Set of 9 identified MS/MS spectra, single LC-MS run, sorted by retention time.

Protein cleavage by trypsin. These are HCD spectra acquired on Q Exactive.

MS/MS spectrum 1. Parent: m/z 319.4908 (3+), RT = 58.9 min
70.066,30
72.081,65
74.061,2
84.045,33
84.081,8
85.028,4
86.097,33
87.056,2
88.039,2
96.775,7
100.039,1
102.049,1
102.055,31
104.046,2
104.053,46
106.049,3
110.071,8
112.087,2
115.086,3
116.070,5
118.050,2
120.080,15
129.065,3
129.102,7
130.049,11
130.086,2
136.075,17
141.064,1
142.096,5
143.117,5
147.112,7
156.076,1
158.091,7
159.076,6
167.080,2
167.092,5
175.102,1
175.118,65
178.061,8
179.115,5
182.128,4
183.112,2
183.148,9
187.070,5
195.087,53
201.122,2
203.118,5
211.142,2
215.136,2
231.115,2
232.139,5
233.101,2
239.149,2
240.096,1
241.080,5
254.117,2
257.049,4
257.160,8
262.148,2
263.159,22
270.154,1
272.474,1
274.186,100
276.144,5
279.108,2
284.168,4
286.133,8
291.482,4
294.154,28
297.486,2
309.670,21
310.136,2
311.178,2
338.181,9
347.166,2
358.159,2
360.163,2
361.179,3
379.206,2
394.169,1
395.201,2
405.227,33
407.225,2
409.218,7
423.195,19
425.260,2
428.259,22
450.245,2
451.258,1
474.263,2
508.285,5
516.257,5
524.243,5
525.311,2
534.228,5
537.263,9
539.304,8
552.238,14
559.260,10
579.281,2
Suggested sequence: GHVEEMVR
Match probability: 98%
Also possible: n/a
Formula: C39H65N13O13S
Share of listed intensity explained: 57%
Backbone bonds with an ion: 6 of 7
Interpreted peaks: 72.081 Imm-V | 84.045 Imm-E-18 | 102.055 Imm-E | 104.053 Imm-M | 110.071 Imm-H | 112.087 Imm-R-17 | 158.091 y1-17 | 167.092 a2 | 175.118 y1 | 195.087 b2 | 203.118 y3(2+) | 231.115 int MV | 257.160 y2-17 | 274.186 y2 | 276.144 b3-18 | 294.154 b3 | 358.159 int VEE | 395.201 a4 | 405.227 y3 | 423.195 b4 | 516.257 y4-18 | 524.243 a5 | 534.228 b5-18 | 552.238 b5

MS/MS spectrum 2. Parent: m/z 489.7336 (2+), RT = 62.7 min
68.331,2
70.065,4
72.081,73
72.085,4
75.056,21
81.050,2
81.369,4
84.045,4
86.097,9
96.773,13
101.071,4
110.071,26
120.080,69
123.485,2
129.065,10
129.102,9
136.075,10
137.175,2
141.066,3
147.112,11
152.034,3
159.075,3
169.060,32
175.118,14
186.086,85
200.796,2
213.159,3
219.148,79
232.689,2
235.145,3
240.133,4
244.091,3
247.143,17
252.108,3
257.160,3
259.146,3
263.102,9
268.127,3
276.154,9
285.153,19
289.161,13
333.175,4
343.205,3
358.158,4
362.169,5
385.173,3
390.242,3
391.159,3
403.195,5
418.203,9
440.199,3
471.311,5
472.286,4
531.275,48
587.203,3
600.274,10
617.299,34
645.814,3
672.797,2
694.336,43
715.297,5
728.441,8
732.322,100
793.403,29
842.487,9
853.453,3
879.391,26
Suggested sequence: VFDQAENR
Match probability: 90%
Also possible: n/a
Formula: C41H63N13O15
Share of listed intensity explained: 50%
Backbone bonds with an ion: 6 of 7
Interpreted peaks: 72.081 Imm-V | 84.045 Imm-E-18 | 101.071 Imm-Q | 120.080 Imm-F | 175.118 y1 | 219.148 a2 | 244.091 int DQ | 247.143 b2 | 263.102 int FD | 289.161 y2 | 362.169 b3 | 391.159 int FDQ | 418.203 y3 | 440.199 y7(2+) | 600.274 y5-17 | 617.299 y5 | 715.297 y6-17 | 732.322 y6 | 879.391 y7

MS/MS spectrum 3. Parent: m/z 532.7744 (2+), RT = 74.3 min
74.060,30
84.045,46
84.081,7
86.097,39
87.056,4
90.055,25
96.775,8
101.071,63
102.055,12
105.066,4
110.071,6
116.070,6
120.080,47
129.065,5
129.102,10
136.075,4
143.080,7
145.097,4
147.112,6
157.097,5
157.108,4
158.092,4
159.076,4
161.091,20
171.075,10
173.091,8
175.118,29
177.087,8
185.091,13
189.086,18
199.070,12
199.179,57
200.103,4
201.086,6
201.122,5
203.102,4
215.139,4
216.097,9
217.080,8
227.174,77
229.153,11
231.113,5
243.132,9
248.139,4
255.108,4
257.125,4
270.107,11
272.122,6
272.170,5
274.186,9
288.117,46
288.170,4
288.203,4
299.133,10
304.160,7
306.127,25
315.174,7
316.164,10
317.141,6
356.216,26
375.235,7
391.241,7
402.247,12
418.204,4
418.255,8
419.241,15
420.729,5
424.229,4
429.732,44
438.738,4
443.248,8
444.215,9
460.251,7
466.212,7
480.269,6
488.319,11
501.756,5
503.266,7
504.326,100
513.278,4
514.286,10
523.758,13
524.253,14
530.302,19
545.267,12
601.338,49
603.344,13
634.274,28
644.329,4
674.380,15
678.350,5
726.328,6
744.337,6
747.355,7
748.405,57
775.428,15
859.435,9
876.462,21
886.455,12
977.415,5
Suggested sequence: TSQFAQQVR
Match probability: 99%
Also possible: n/a
Formula: C45H73N15O15
Share of listed intensity explained: 33%
Backbone bonds with an ion: 7 of 8
Interpreted peaks: 74.060 a1 | 84.045 Imm-Q-17 | 101.071 Imm-Q | 120.080 Imm-F | 157.108 y1-18 | 158.092 y1-17 | 161.091 a2 | 171.075 b2-18 | 175.118 y1 | 189.086 b2 | 274.186 y2 | 299.133 b3-18 | 317.141 b3 | 402.247 y3 | 438.738 y7(2+) | 513.278 y4-17 | 530.302 y4 | 601.338 y5 | 748.405 y6 | 859.435 y7-17 | 876.462 y7

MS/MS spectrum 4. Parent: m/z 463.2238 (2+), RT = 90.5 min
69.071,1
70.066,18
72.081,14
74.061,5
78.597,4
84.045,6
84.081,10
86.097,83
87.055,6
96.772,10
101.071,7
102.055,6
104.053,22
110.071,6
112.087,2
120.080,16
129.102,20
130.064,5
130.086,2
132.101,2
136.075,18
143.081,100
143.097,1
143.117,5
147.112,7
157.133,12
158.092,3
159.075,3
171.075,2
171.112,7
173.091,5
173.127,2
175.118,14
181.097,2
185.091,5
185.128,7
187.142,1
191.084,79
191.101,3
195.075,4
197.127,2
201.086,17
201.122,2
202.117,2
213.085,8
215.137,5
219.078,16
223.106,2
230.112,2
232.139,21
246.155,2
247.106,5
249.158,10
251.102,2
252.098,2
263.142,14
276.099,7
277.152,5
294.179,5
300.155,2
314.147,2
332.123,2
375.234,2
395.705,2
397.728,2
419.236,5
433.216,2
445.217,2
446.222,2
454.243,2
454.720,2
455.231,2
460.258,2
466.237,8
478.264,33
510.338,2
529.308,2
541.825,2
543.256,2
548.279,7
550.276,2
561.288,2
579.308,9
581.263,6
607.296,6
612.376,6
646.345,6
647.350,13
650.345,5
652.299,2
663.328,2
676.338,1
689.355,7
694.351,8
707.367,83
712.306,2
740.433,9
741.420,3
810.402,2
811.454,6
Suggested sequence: AM[+15.9949]GATPSFK
Match probability: 85%
Also possible: n/a
Formula: C40H64N10O13S
Share of listed intensity explained: 38%
Backbone bonds with an ion: 6 of 8
Interpreted peaks: 70.066 Imm-P | 74.061 Imm-T | 84.081 Imm-K-17 | 104.053 Imm-M | 120.080 Imm-F | 129.102 y1-18 | 130.086 y1-17 | 147.112 y1 | 191.084 a2 | 219.078 b2 | 230.112 int GAT | 276.099 b3 | 277.152 y2-17 | 294.179 y2 | 478.264 y4 | 579.308 y5 | 650.345 y6 | 689.355 y7-18 | 707.367 y7

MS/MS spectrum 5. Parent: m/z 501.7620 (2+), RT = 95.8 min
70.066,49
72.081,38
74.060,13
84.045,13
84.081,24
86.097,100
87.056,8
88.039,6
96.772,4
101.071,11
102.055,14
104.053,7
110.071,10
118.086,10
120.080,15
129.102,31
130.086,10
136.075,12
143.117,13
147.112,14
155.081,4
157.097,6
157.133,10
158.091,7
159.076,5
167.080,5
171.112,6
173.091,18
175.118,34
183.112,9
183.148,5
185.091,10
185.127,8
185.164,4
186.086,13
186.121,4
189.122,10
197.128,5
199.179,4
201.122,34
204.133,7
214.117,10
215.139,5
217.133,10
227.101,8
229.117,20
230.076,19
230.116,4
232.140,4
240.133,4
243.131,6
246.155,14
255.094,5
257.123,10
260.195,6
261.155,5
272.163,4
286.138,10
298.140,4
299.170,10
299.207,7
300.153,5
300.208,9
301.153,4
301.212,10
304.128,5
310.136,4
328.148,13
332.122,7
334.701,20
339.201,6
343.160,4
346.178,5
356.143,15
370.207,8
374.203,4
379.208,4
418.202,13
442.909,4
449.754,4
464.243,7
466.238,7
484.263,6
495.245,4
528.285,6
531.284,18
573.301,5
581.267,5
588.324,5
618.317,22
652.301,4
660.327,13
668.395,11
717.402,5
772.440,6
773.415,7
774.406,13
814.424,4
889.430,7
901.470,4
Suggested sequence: IDGVSVADAR
Match probability: 90%
Also possible: n/a
Formula: C41H71N13O16
Share of listed intensity explained: 30%
Backbone bonds with an ion: 7 of 9
Interpreted peaks: 72.081 Imm-V | 86.097 Imm-L/I | 88.039 Imm-D | 158.091 y1-17 | 175.118 y1 | 201.122 a2 | 229.117 b2 | 246.155 y2 | 286.138 b3 | 301.153 y6-17(2+) | 531.284 y5 | 618.317 y6 | 774.406 y8 | 889.430 y9

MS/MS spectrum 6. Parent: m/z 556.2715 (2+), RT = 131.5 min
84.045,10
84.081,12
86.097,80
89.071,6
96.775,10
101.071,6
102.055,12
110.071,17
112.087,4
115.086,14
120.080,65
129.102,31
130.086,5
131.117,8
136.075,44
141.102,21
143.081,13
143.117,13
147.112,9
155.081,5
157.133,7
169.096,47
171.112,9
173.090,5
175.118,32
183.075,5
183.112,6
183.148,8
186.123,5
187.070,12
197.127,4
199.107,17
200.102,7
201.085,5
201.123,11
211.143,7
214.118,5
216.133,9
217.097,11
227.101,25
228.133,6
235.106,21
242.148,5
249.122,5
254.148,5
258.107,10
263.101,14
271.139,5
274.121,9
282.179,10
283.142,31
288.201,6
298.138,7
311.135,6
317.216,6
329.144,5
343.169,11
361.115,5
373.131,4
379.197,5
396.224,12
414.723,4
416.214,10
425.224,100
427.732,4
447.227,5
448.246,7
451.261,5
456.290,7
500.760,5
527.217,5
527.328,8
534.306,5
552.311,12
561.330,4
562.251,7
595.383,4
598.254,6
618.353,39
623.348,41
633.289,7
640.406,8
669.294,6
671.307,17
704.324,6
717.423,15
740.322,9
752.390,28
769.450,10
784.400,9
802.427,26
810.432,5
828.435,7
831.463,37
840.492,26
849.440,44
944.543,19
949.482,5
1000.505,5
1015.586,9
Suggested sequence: FDPEATYIR
Match probability: 98%
Also possible: n/a
Formula: C51H74N12O16
Share of listed intensity explained: 38%
Backbone bonds with an ion: 7 of 8
Interpreted peaks: 84.045 Imm-E-18 | 86.097 Imm-L/I | 102.055 Imm-E | 112.087 Imm-R-17 | 120.080 Imm-F | 136.075 Imm-Y | 175.118 y1 | 235.106 a2 | 263.101 b2 | 288.201 y2 | 298.138 int PEA | 425.224 y7(2+) | 451.261 y3 | 552.311 y4 | 562.251 int PEATY | 623.348 y5 | 752.390 y6 | 849.440 y7

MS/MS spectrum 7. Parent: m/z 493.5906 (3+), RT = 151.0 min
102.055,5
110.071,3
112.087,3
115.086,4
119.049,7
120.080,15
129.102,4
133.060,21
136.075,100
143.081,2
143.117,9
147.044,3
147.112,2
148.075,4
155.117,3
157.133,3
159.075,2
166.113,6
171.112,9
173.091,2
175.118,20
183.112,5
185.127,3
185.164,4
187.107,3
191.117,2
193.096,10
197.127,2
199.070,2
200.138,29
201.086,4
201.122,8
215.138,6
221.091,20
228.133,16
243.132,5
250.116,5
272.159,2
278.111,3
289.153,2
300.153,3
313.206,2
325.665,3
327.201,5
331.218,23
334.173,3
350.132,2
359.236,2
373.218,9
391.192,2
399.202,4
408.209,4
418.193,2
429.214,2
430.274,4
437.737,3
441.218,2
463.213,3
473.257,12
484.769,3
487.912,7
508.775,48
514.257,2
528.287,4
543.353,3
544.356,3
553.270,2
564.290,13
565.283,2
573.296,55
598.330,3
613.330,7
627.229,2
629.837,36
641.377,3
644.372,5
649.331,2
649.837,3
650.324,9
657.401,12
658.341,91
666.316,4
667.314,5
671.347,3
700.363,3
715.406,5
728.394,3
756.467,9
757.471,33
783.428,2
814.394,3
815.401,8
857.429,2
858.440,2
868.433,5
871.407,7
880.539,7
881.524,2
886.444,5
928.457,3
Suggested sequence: YGLEAAESIVDRR
Match probability: 99%
Also possible: n/a
Formula: C63H103N19O22
Share of listed intensity explained: 51%
Backbone bonds with an ion: 8 of 12
Interpreted peaks: 102.055 Imm-E | 112.087 Imm-R-17 | 115.086 int AA-28 | 136.075 Imm-Y | 143.081 int AA | 143.117 int GL-28 | 166.113 y2(2+) | 171.112 int GL | 173.091 int EA-28 | 175.118 y1 | 183.112 int SI-18 | 193.096 a2 | 201.086 int EA | 201.122 int SI | 215.138 int LE-28 | 221.091 b2 | 243.132 int LE | 300.153 int GLE | 313.206 y2-18 | 331.218 y2 | 334.173 b3 | 373.218 y6(2+) | 429.214 y3-17 | 437.737 y7(2+) | 463.213 b4 | 473.257 y8(2+) | 487.912 p-17(3+) | 508.775 y9(2+) | 528.287 y4-17 | 564.290 y10-18(2+) | 573.296 y10(2+) | 629.837 y11(2+) | 649.837 y12-17(2+) | 728.394 y6-17

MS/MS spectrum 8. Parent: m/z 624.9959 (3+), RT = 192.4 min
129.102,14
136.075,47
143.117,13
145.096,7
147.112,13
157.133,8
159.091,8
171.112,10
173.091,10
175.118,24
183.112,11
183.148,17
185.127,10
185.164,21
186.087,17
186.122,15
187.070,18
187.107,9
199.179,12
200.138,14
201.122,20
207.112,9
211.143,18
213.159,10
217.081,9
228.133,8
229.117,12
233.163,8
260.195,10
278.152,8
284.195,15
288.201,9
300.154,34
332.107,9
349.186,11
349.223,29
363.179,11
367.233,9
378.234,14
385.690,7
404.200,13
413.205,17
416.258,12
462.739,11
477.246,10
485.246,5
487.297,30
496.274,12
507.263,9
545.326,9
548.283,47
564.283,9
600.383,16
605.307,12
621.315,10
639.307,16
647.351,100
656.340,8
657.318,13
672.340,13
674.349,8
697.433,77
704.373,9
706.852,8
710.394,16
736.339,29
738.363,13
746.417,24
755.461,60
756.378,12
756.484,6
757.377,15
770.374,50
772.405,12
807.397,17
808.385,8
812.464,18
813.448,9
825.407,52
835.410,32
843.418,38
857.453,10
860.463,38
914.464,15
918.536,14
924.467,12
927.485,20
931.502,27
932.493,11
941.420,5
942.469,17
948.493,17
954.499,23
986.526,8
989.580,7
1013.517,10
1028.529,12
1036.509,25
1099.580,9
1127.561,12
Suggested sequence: ENGKLDVSVANVVAQAMK
Match probability: 99%
Also possible: n/a
Formula: C79H137N23O27S
Share of listed intensity explained: 33%
Backbone bonds with an ion: 12 of 17
Interpreted peaks: 129.102 y1-18 | 147.112 y1 | 278.152 y2 | 349.186 y3 | 413.205 b8-18(2+) | 462.739 b9-18(2+) | 477.246 y4 | 507.263 b10(2+) | 548.283 y5 | 564.283 b11(2+) | 605.307 b12-17(2+) | 639.307 b6-18 | 647.351 y6 | 657.318 b6 | 738.363 b7-18 | 746.417 y7 | 756.378 b7 | 825.407 b8-18 | 843.418 b8 | 860.463 y8 | 914.464 y9-17 | 924.467 b9-18 | 931.502 y9 | 942.469 b9 | 1013.517 b10 | 1099.580 y11-18 | 1127.561 b11

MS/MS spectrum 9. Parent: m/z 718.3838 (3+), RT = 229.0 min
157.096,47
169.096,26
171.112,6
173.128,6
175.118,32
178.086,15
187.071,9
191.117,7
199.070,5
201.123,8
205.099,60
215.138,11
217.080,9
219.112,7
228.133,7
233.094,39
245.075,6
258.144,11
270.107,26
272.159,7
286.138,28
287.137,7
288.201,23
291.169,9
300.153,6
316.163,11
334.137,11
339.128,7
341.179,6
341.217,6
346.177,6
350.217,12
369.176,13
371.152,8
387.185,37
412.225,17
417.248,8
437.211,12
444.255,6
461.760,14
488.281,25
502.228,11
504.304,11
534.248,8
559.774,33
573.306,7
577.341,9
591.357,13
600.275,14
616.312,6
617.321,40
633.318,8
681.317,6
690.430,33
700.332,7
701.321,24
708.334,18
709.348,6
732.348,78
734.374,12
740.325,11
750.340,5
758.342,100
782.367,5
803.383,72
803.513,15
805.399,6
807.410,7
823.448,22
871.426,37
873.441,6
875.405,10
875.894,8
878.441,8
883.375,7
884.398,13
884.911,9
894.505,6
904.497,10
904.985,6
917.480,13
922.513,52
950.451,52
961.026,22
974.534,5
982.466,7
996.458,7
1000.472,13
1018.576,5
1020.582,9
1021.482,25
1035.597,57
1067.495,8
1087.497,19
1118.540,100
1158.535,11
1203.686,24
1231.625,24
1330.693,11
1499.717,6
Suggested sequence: TMLNLLHVLPAFADEAELR
Match probability: 99%
Also possible: n/a
Formula: C97H157N25O28S
Share of listed intensity explained: 55%
Backbone bonds with an ion: 15 of 18
Interpreted peaks: 169.096 int PA | 175.118 y1 | 187.071 int AD | 191.117 int AF-28 | 205.099 a2 | 217.080 int DE-28 | 219.112 int AF | 228.133 int LN | 233.094 b2 | 245.075 int DE | 288.201 y2 | 316.163 int PAF | 334.137 int FAD | 341.217 int LNL | 346.177 b3 | 350.217 int LHV | 412.225 b7(2+) | 461.760 b8(2+) | 488.281 y4 | 502.228 int PAFAD | 559.774 y10(2+) | 573.306 b5 | 616.312 y11(2+) | 617.321 y5 | 732.348 y6 | 734.374 y13(2+) | 803.383 y7 | 823.448 b7 | 922.513 b8 | 950.451 y8 | 961.026 y17(2+) | 1018.576 b9-17 | 1021.482 y9 | 1035.597 b9 | 1118.540 y10 | 1203.686 b11 | 1231.625 y11 | 1330.693 y12